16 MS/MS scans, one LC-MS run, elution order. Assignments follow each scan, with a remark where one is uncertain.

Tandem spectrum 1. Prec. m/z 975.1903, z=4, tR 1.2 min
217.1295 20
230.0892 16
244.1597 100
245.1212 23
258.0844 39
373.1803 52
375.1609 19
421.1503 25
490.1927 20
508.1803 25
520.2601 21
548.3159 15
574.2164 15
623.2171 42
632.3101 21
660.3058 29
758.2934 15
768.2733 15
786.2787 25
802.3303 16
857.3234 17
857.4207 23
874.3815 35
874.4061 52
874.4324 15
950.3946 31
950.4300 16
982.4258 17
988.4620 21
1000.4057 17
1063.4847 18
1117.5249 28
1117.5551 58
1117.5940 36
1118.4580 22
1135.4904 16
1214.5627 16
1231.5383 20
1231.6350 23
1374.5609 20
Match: NAPFQFSDNNLSAPC[Carbamidomethyl]YSDYLTC[Carbamidomethyl]VNPYNDGLVDPK as its M+2 isotope
Estimated confidence: about even
Competing matches: none
Peak assignments:
217.1295 20 none
230.0892 16 none
244.1597 100 none
245.1212 23 none
258.0844 39 none
373.1803 52 none
375.1609 19 none
421.1503 25 none
490.1927 20 none
508.1803 25 none
520.2601 21 none
548.3159 15 none
574.2164 15 none
623.2171 42 none
632.3101 21 none
660.3058 29 none
758.2934 15 none
768.2733 15 none
786.2787 25 none
802.3303 16 none
857.3234 17 none
857.4207 23 y8
874.3815 35 none
874.4061 52 none
874.4324 15 none
950.3946 31 none
950.4300 16 none
982.4258 17 none
988.4620 21 none
1000.4057 17 none
1063.4847 18 none
1117.5249 28 none
1117.5551 58 y10
1117.5940 36 none
1118.4580 22 b10-NH3
1135.4904 16 b10
1214.5627 16 y11-NH3
1231.5383 20 b11-NH3
1231.6350 23 none
1374.5609 20 none

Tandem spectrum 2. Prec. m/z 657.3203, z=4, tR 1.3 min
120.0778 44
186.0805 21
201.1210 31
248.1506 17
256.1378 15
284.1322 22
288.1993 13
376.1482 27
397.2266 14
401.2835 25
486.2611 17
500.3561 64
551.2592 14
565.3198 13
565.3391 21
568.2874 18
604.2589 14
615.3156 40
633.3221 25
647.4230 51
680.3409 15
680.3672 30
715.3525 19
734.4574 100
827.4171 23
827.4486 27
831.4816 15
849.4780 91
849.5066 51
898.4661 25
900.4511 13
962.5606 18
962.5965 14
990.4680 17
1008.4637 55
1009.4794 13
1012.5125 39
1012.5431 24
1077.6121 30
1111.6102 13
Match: ANPWLGNFAAGNSSQVNAFN[Deamidated]GFITK
Estimated confidence: highly likely
Competing matches: none
Order not fixed by the main ion series: A1-F8, A9-V16, G21-K25
Peak assignments:
120.0778 44 none
186.0805 21 none
201.1210 31 none
248.1506 17 none
256.1378 15 none
284.1322 22 none
288.1993 13 none
376.1482 27 none
397.2266 14 none
401.2835 25 none
486.2611 17 none
500.3561 64 none
551.2592 14 none
565.3198 13 none
565.3391 21 y5
568.2874 18 none
604.2589 14 none
615.3156 40 none
633.3221 25 none
647.4230 51 none
680.3409 15 none
680.3672 30 y6
715.3525 19 none
734.4574 100 none
827.4171 23 y7
827.4486 27 none
831.4816 15 none
849.4780 91 none
849.5066 51 none
898.4661 25 y8
900.4511 13 b8
962.5606 18 none
962.5965 14 none
990.4680 17 none
1008.4637 55 none
1009.4794 13 none
1012.5125 39 y9
1012.5431 24 none
1077.6121 30 none
1111.6102 13 none

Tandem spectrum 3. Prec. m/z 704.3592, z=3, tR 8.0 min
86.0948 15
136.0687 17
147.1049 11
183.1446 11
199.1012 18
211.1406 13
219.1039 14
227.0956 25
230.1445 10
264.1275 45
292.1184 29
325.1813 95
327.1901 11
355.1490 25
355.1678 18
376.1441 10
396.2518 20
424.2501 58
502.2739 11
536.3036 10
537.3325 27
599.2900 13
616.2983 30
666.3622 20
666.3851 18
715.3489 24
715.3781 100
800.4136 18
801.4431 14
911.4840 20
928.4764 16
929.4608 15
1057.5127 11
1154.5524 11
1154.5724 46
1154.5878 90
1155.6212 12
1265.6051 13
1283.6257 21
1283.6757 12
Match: [Carbamidomethyl]-AYPLNVLEPEQYTELFK
Estimated confidence: more likely than not
Competing matches: none
Peak assignments:
86.0948 15 imm L/I
136.0687 17 none
147.1049 11 none
183.1446 11 none
199.1012 18 none
211.1406 13 none
219.1039 14 none
227.0956 25 none
230.1445 10 none
264.1275 45 none
292.1184 29 none
325.1813 95 none
327.1901 11 none
355.1490 25 none
355.1678 18 none
376.1441 10 none
396.2518 20 none
424.2501 58 none
502.2739 11 b4
536.3036 10 y4
537.3325 27 none
599.2900 13 b5-NH3
616.2983 30 b5
666.3622 20 none
666.3851 18 int. PLNVLE
715.3489 24 none
715.3781 100 b6
800.4136 18 y6
801.4431 14 none
911.4840 20 none
928.4764 16 y7
929.4608 15 none
1057.5127 11 y8
1154.5524 11 none
1154.5724 46 y9
1154.5878 90 none
1155.6212 12 none
1265.6051 13 y10-H2O
1283.6257 21 y10
1283.6757 12 none

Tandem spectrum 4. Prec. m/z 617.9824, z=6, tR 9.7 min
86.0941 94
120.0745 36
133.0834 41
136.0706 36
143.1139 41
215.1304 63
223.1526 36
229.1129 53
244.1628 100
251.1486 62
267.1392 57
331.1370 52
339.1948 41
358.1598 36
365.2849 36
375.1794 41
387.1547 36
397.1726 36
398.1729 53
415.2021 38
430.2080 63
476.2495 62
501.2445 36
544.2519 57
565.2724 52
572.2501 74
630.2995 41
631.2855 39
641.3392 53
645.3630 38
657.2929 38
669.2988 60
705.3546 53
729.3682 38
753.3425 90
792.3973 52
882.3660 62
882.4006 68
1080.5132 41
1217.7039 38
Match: none found

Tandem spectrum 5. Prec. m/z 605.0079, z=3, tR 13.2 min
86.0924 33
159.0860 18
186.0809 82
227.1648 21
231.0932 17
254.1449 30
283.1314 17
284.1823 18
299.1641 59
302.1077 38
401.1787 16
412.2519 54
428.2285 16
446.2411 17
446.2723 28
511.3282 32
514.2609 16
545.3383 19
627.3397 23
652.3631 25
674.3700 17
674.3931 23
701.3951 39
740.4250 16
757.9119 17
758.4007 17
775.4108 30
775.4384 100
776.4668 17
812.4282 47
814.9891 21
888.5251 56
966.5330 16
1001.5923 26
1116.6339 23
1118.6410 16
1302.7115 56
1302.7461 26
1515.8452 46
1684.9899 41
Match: [Carbamidomethyl]-AGILVWDLITEVNGKK
Estimated confidence: more likely than not
Competing matches: none
Peak assignments:
86.0924 33 none
159.0860 18 none
186.0809 82 none
227.1648 21 none
231.0932 17 none
254.1449 30 none
283.1314 17 none
284.1823 18 none
299.1641 59 none
302.1077 38 none
401.1787 16 none
412.2519 54 b4
428.2285 16 none
446.2411 17 none
446.2723 28 y4
511.3282 32 b5
514.2609 16 none
545.3383 19 y5
627.3397 23 none
652.3631 25 none
674.3700 17 none
674.3931 23 y6
701.3951 39 y12²⁺
740.4250 16 none
757.9119 17 none
758.4007 17 y7-NH3
775.4108 30 none
775.4384 100 y7
776.4668 17 none
812.4282 47 b7
814.9891 21 none
888.5251 56 y8
966.5330 16 none
1001.5923 26 y9
1116.6339 23 y10
1118.6410 16 none
1302.7115 56 y11
1302.7461 26 none
1515.8452 46 none
1684.9899 41 y15

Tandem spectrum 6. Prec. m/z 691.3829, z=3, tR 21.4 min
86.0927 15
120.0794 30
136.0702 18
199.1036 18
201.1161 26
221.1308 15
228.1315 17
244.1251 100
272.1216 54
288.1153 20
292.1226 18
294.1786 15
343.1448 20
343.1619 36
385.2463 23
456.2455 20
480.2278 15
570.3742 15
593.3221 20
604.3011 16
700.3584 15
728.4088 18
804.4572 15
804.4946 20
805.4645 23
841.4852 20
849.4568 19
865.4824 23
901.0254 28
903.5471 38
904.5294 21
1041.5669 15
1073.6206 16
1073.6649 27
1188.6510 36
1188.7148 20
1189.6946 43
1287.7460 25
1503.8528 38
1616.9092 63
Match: [Carbamidomethyl]-DVAILSEVDGIVSFGKPIR
Estimated confidence: about even
Competing matches: D[Carbamidomethyl]VAILSEVDGIVSFGKPIR [less likely]
Peak assignments (first sequence):
86.0927 15 none
120.0794 30 imm F
136.0702 18 none
199.1036 18 none
201.1161 26 none
221.1308 15 none
228.1315 17 none
244.1251 100 a2
272.1216 54 b2
288.1153 20 none
292.1226 18 none
294.1786 15 none
343.1448 20 none
343.1619 36 b3
385.2463 23 int. AILS
456.2455 20 b4
480.2278 15 none
570.3742 15 y5
593.3221 20 none
604.3011 16 none
700.3584 15 none
728.4088 18 none
804.4572 15 y7
804.4946 20 none
805.4645 23 none
841.4852 20 none
849.4568 19 none
865.4824 23 y16²⁺
901.0254 28 y17²⁺
903.5471 38 y8
904.5294 21 none
1041.5669 15 none
1073.6206 16 none
1073.6649 27 y10
1188.6510 36 y11
1188.7148 20 none
1189.6946 43 none
1287.7460 25 y12
1503.8528 38 none
1616.9092 63 y15

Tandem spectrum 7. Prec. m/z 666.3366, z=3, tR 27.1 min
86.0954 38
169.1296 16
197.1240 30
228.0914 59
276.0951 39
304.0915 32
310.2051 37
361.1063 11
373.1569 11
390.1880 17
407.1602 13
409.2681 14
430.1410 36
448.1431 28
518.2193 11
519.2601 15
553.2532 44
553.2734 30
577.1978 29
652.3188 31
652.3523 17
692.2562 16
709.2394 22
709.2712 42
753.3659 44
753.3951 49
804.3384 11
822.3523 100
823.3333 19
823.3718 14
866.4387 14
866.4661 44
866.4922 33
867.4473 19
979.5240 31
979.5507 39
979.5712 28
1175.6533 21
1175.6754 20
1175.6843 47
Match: [Carbamidomethyl]-DMGSFNIPVIITVYQDK
Estimated confidence: about even
Competing matches: D[Carbamidomethyl]MGSFNIPVIITVYQDK [less likely]; DM[Carbamidomethyl]GSFNIPVIITVYQDK [less likely]
Peak assignments (first sequence):
86.0954 38 imm L/I
169.1296 16 none
197.1240 30 none
228.0914 59 none
276.0951 39 none
304.0915 32 b2
310.2051 37 none
361.1063 11 none
373.1569 11 none
390.1880 17 none
407.1602 13 none
409.2681 14 none
430.1410 36 b4-H2O
448.1431 28 b4
518.2193 11 none
519.2601 15 none
553.2532 44 y4
553.2734 30 none
577.1978 29 b5-H2O
652.3188 31 y5
652.3523 17 none
692.2562 16 none
709.2394 22 none
709.2712 42 b6
753.3659 44 y6
753.3951 49 none
804.3384 11 b7-H2O
822.3523 100 b7
823.3333 19 none
823.3718 14 none
866.4387 14 none
866.4661 44 y7
866.4922 33 none
867.4473 19 none
979.5240 31 none
979.5507 39 y8
979.5712 28 none
1175.6533 21 none
1175.6754 20 y10
1175.6843 47 none

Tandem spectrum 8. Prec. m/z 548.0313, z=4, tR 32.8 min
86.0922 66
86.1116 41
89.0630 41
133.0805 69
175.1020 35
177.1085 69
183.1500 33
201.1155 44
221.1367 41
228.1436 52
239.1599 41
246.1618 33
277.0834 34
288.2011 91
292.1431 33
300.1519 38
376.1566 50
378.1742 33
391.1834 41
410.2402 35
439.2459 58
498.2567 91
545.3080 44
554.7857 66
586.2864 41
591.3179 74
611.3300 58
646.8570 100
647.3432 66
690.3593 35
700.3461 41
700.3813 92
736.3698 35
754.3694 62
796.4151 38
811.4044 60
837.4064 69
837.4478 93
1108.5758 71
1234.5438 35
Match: IVNAFVPLVEM[Oxidation]FGYSTDLR as its M+2 isotope
Estimated confidence: more likely than not
Competing matches: IVN[Deamidated]AFVPLVEM[Oxidation]FGYSTDLR as its M+1 isotope [less likely]
Peak assignments (first sequence):
86.0922 66 none
86.1116 41 none
89.0630 41 none
133.0805 69 none
175.1020 35 none
177.1085 69 none
183.1500 33 none
201.1155 44 none
221.1367 41 none
228.1436 52 none
239.1599 41 none
246.1618 33 none
277.0834 34 none
288.2011 91 y2
292.1431 33 none
300.1519 38 none
376.1566 50 none
378.1742 33 none
391.1834 41 none
410.2402 35 none
439.2459 58 none
498.2567 91 none
545.3080 44 b5
554.7857 66 none
586.2864 41 none
591.3179 74 y5
611.3300 58 none
646.8570 100 none
647.3432 66 none
690.3593 35 none
700.3461 41 none
700.3813 92 none
736.3698 35 y6-H2O
754.3694 62 y6
796.4151 38 none
811.4044 60 y7
837.4064 69 none
837.4478 93 none
1108.5758 71 none
1234.5438 35 y10

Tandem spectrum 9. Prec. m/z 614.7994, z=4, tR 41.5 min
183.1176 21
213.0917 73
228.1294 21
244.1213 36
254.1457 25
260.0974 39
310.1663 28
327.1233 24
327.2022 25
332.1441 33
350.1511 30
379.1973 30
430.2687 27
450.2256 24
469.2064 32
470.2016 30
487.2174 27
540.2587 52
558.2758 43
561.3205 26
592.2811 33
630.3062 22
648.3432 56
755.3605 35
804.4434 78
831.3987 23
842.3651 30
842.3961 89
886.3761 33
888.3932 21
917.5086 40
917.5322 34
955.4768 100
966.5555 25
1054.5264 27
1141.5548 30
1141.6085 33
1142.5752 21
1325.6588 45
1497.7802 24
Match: QVVC[Carbamidomethyl]AASDGATAALSVISYLEH[Carbamidomethyl]H
Estimated confidence: about even
Competing matches: QVVC[Carbamidomethyl]AASDGATAALSVISYLEHH[Carbamidomethyl] [less likely]
Peak assignments (first sequence):
183.1176 21 none
213.0917 73 none
228.1294 21 none
244.1213 36 none
254.1457 25 none
260.0974 39 none
310.1663 28 none
327.1233 24 none
327.2022 25 b3
332.1441 33 y2-H2O
350.1511 30 y2
379.1973 30 none
430.2687 27 none
450.2256 24 none
469.2064 32 none
470.2016 30 b4-NH3
487.2174 27 none
540.2587 52 b5-H2O
558.2758 43 b5
561.3205 26 none
592.2811 33 y4
630.3062 22 none
648.3432 56 none
755.3605 35 y5
804.4434 78 none
831.3987 23 none
842.3651 30 y6
842.3961 89 none
886.3761 33 none
888.3932 21 b9
917.5086 40 none
917.5322 34 none
955.4768 100 y7
966.5555 25 none
1054.5264 27 y8
1141.5548 30 y9
1141.6085 33 none
1142.5752 21 none
1325.6588 45 y11
1497.7802 24 y13

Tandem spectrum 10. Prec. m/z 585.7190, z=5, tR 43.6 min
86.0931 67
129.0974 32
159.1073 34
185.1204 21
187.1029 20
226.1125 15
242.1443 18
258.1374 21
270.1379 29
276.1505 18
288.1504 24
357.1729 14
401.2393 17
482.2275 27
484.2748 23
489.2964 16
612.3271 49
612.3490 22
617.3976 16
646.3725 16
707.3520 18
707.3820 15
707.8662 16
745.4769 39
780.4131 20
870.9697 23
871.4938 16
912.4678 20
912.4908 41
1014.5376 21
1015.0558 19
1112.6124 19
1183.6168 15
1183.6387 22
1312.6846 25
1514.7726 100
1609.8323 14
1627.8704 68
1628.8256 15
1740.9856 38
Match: IALQN[Deamidated]AVSVSSLLLTTEATVHEIKEEK
Estimated confidence: more likely than not
Competing matches: IALQ[Deamidated]NAVSVSSLLLTTEATVHEIKEEK [less likely]
Peak assignments (first sequence):
86.0931 67 imm L/I
129.0974 32 none
159.1073 34 none
185.1204 21 none
187.1029 20 none
226.1125 15 none
242.1443 18 none
258.1374 21 none
270.1379 29 none
276.1505 18 y2
288.1504 24 none
357.1729 14 int. LQN[Deamidated]
401.2393 17 int. SSLL
482.2275 27 none
484.2748 23 none
489.2964 16 none
612.3271 49 b6
612.3490 22 none
617.3976 16 none
646.3725 16 y5
707.3520 18 y12²⁺
707.3820 15 none
707.8662 16 none
745.4769 39 none
780.4131 20 b8-H2O
870.9697 23 y15²⁺
871.4938 16 none
912.4678 20 y7
912.4908 41 none
1014.5376 21 y18²⁺
1015.0558 19 none
1112.6124 19 y9
1183.6168 15 none
1183.6387 22 y10
1312.6846 25 y11
1514.7726 100 y13
1609.8323 14 y14-H2O
1627.8704 68 y14
1628.8256 15 none
1740.9856 38 none

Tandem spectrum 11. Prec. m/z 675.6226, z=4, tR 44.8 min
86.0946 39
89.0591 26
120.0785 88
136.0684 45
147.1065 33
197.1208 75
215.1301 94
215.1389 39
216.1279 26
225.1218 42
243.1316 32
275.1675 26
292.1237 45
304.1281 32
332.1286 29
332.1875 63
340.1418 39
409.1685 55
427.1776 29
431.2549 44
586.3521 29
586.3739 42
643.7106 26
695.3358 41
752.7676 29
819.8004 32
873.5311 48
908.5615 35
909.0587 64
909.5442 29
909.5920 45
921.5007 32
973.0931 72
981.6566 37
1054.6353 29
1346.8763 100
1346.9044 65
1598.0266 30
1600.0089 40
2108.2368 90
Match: EIDSFYQAFNHPLRPLLLIVGGAK as its M+1 isotope
Estimated confidence: more likely than not
Competing matches: EIDSFYQAFN[Deamidated]HPLRPLLLIVGGAK [less likely]
Peak assignments (first sequence):
86.0946 39 imm L/I
89.0591 26 none
120.0785 88 imm F
136.0684 45 none
147.1065 33 none
197.1208 75 none
215.1301 94 none
215.1389 39 a2
216.1279 26 y5²⁺
225.1218 42 b2-H2O
243.1316 32 b2
275.1675 26 y3
292.1237 45 none
304.1281 32 none
332.1286 29 none
332.1875 63 y4
340.1418 39 b3-H2O
409.1685 55 none
427.1776 29 b4-H2O
431.2549 44 y5
586.3521 29 none
586.3739 42 none
643.7106 26 none
695.3358 41 none
752.7676 29 none
819.8004 32 none
873.5311 48 none
908.5615 35 none
909.0587 64 none
909.5442 29 none
909.5920 45 none
921.5007 32 none
973.0931 72 none
981.6566 37 none
1054.6353 29 none
1346.8763 100 y13
1346.9044 65 none
1598.0266 30 none
1600.0089 40 none
2108.2368 90 none

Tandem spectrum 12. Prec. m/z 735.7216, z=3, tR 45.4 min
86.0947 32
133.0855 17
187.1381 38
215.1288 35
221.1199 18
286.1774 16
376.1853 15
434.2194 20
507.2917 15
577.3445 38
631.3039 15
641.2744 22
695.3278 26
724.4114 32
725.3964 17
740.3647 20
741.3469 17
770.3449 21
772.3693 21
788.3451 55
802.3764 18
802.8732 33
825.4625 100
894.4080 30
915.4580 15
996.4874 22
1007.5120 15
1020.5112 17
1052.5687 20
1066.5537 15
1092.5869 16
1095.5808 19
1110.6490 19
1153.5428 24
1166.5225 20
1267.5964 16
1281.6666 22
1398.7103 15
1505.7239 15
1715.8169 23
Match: LDSSHTFPPLGNLTFALFAR as its M+1 isotope
Estimated confidence: highly likely
Competing matches: none
Order not fixed by the main ion series: L1-F7, P8-G11, N12-L13, A16-R20
Peak assignments:
86.0947 32 imm L/I
133.0855 17 none
187.1381 38 none
215.1288 35 none
221.1199 18 none
286.1774 16 none
376.1853 15 none
434.2194 20 none
507.2917 15 none
577.3445 38 y5
631.3039 15 none
641.2744 22 none
695.3278 26 none
724.4114 32 y6
725.3964 17 none
740.3647 20 none
741.3469 17 none
770.3449 21 b7-H2O
772.3693 21 none
788.3451 55 b7
802.3764 18 none
802.8732 33 none
825.4625 100 y7
894.4080 30 none
915.4580 15 none
996.4874 22 none
1007.5120 15 none
1020.5112 17 none
1052.5687 20 y9
1066.5537 15 none
1092.5869 16 y10-NH3
1095.5808 19 none
1110.6490 19 none
1153.5428 24 none
1166.5225 20 none
1267.5964 16 none
1281.6666 22 none
1398.7103 15 none
1505.7239 15 none
1715.8169 23 none

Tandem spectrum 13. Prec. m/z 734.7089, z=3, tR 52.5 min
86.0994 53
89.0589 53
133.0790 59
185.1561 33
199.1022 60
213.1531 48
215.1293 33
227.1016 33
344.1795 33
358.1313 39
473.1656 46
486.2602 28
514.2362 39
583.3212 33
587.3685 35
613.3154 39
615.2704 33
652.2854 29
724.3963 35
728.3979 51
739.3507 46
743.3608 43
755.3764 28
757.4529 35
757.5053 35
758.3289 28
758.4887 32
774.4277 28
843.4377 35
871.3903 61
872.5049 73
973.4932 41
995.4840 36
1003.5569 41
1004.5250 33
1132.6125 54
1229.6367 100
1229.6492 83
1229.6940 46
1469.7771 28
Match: VLITDWNMPEMN[Deamidated]GLDLVIK
Estimated confidence: highly likely
Competing matches: none
Order not fixed by the main ion series: V1-L2, I3-W6, N7-M8, N12-L14, D15-K19
Peak assignments:
86.0994 53 none
89.0589 53 none
133.0790 59 none
185.1561 33 none
199.1022 60 none
213.1531 48 none
215.1293 33 none
227.1016 33 none
344.1795 33 none
358.1313 39 none
473.1656 46 none
486.2602 28 none
514.2362 39 none
583.3212 33 none
587.3685 35 y5
613.3154 39 none
615.2704 33 none
652.2854 29 none
724.3963 35 none
728.3979 51 b6
739.3507 46 none
743.3608 43 none
755.3764 28 none
757.4529 35 none
757.5053 35 none
758.3289 28 none
758.4887 32 none
774.4277 28 none
843.4377 35 none
871.3903 61 none
872.5049 73 y8
973.4932 41 b8
995.4840 36 y17²⁺
1003.5569 41 y9
1004.5250 33 none
1132.6125 54 y10
1229.6367 100 none
1229.6492 83 y11
1229.6940 46 none
1469.7771 28 none

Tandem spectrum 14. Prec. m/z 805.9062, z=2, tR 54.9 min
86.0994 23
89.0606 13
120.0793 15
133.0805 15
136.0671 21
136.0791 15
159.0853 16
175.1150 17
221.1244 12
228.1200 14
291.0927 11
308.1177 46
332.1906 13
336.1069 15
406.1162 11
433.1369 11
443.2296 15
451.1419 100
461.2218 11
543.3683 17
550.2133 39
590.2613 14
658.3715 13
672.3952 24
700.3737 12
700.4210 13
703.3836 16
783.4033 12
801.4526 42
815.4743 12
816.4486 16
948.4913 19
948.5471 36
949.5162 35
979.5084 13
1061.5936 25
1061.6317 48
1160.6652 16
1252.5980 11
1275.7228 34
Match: [Carbamidomethyl]-DYDVLFEEAIALR
Estimated confidence: about even
Competing matches: DYD[Carbamidomethyl]VLFEEAIALR [less likely]; D[Carbamidomethyl]YDVLFEEAIALR [less likely]
Peak assignments (first sequence):
86.0994 23 none
89.0606 13 none
120.0793 15 imm F
133.0805 15 none
136.0671 21 none
136.0791 15 none
159.0853 16 none
175.1150 17 none
221.1244 12 none
228.1200 14 none
291.0927 11 none
308.1177 46 none
332.1906 13 none
336.1069 15 none
406.1162 11 none
433.1369 11 b3-H2O
443.2296 15 none
451.1419 100 b3
461.2218 11 none
543.3683 17 y5
550.2133 39 b4
590.2613 14 none
658.3715 13 none
672.3952 24 y6
700.3737 12 none
700.4210 13 none
703.3836 16 none
783.4033 12 none
801.4526 42 y7
815.4743 12 none
816.4486 16 none
948.4913 19 none
948.5471 36 none
949.5162 35 none
979.5084 13 none
1061.5936 25 y9
1061.6317 48 none
1160.6652 16 y10
1252.5980 11 b10
1275.7228 34 none

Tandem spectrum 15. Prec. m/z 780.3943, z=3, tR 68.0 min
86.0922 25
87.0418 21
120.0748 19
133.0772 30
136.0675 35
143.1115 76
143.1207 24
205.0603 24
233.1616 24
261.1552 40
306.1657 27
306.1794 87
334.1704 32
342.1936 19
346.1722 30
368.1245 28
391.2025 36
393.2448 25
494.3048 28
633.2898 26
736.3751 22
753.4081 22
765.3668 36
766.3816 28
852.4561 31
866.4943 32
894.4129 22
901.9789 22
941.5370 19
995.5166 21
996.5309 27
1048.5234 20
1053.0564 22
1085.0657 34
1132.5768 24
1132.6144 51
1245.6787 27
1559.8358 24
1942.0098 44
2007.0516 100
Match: [Carbamidomethyl]-LYGM[Oxidation]VTLDQIHEIMQTFVK
Estimated confidence: more likely than not
Competing matches: none
Peak assignments:
86.0922 25 none
87.0418 21 none
120.0748 19 none
133.0772 30 none
136.0675 35 none
143.1115 76 none
143.1207 24 a1
205.0603 24 none
233.1616 24 none
261.1552 40 none
306.1657 27 none
306.1794 87 a2
334.1704 32 b2
342.1936 19 none
346.1722 30 none
368.1245 28 none
391.2025 36 b3
393.2448 25 y3
494.3048 28 y4
633.2898 26 none
736.3751 22 y6-NH3
753.4081 22 y6
765.3668 36 none
766.3816 28 none
852.4561 31 none
866.4943 32 y7
894.4129 22 none
901.9789 22 none
941.5370 19 none
995.5166 21 y8
996.5309 27 none
1048.5234 20 none
1053.0564 22 y18-CH4SO²⁺
1085.0657 34 y18²⁺
1132.5768 24 y9
1132.6144 51 none
1245.6787 27 y10
1559.8358 24 none
1942.0098 44 none
2007.0516 100 none

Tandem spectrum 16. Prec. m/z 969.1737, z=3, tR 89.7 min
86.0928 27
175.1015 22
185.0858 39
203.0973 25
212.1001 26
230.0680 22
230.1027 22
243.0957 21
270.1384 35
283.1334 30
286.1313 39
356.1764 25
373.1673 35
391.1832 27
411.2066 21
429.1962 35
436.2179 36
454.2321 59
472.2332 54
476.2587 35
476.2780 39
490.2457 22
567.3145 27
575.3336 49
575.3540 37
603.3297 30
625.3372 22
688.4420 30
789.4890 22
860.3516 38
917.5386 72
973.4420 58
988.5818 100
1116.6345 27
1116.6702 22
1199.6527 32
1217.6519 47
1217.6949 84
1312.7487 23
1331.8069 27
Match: TTTSVIDTTNDAQNLLTQAQTIVN[Deamidated]TLK
Estimated confidence: highly likely
Competing matches: none
Order not fixed by the main ion series: T1-S4, D7-L16, N24-K27
Peak assignments:
86.0928 27 none
175.1015 22 none
185.0858 39 none
203.0973 25 none
212.1001 26 none
230.0680 22 none
230.1027 22 none
243.0957 21 none
270.1384 35 none
283.1334 30 none
286.1313 39 none
356.1764 25 none
373.1673 35 b4-H2O
391.1832 27 b4
411.2066 21 none
429.1962 35 none
436.2179 36 none
454.2321 59 none
472.2332 54 b5-H2O
476.2587 35 none
476.2780 39 y4
490.2457 22 b5
567.3145 27 none
575.3336 49 y5
575.3540 37 none
603.3297 30 b6
625.3372 22 none
688.4420 30 y6
789.4890 22 y7
860.3516 38 none
917.5386 72 y8
973.4420 58 none
988.5818 100 y9
1116.6345 27 y10
1116.6702 22 none
1199.6527 32 y11-H2O
1217.6519 47 none
1217.6949 84 y11
1312.7487 23 y12-H2O
1331.8069 27 none

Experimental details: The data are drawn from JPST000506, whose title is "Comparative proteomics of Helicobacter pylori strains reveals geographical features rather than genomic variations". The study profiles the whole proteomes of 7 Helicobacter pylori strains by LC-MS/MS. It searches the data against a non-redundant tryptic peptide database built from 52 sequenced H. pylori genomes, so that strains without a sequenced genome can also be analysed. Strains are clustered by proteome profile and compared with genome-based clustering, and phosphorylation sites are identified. The digest was prepared with trypsin.